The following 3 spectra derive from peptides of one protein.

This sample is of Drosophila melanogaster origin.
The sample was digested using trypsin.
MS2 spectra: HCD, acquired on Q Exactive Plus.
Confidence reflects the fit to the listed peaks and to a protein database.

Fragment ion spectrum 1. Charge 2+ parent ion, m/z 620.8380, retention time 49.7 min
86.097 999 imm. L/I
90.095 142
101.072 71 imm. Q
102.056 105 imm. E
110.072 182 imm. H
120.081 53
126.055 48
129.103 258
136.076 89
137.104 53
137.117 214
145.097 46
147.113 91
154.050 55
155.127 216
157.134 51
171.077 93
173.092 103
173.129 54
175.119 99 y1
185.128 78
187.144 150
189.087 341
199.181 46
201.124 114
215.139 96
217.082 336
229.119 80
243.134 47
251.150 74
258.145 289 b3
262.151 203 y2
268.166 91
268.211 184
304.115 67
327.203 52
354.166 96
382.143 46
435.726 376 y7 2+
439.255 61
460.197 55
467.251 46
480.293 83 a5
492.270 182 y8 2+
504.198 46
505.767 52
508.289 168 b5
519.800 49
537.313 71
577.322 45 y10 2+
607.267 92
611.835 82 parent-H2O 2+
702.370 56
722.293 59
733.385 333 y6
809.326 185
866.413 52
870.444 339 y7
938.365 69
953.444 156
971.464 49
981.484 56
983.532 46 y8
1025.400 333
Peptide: SGLLHLQTESR
P(correct): 99%
Next best: none in contention

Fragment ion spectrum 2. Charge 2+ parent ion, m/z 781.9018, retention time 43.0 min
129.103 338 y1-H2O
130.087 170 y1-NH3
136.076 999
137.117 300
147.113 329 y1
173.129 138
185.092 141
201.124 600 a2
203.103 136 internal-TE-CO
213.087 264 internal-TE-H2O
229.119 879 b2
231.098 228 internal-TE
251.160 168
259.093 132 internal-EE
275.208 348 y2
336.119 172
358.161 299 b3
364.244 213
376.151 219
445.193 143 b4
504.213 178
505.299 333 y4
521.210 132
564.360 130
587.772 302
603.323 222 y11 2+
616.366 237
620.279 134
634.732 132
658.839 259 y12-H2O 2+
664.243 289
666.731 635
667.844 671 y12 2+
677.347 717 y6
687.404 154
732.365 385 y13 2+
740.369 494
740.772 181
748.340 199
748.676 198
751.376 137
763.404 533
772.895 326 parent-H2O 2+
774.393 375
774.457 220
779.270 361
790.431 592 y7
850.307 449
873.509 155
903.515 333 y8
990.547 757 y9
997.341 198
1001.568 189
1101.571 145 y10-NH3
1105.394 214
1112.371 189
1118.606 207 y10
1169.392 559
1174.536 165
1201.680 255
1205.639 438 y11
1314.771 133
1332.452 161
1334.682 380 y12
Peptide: VEESQSLLGDTEKK
P(correct): 99%
Next best: none in contention

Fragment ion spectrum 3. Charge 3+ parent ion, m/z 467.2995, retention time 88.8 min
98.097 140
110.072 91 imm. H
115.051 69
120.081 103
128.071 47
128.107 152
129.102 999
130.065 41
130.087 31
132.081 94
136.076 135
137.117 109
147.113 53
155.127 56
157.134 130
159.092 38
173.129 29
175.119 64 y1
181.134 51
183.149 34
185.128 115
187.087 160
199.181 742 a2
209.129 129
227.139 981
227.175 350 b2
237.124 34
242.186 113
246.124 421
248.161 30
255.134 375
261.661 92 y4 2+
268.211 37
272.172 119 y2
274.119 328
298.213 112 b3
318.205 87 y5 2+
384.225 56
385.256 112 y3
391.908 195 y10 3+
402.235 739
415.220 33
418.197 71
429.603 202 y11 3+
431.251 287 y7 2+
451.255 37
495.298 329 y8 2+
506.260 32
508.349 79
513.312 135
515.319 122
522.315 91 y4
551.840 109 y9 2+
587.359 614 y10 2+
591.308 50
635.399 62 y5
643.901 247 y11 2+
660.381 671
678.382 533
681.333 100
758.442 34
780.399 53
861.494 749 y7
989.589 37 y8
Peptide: LLALKPELHLPR
P(correct): 99%
Next best: none in contention

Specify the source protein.
Vacuolar protein sorting-associated protein 33A (car, Q9Y1I2).

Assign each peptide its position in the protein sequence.
LLALKPELHLPR (64-75), VEESQSLLGDTEKK (285-298), SGLLHLQTESR (464-474).

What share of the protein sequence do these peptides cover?
37 of 617 residues (6%).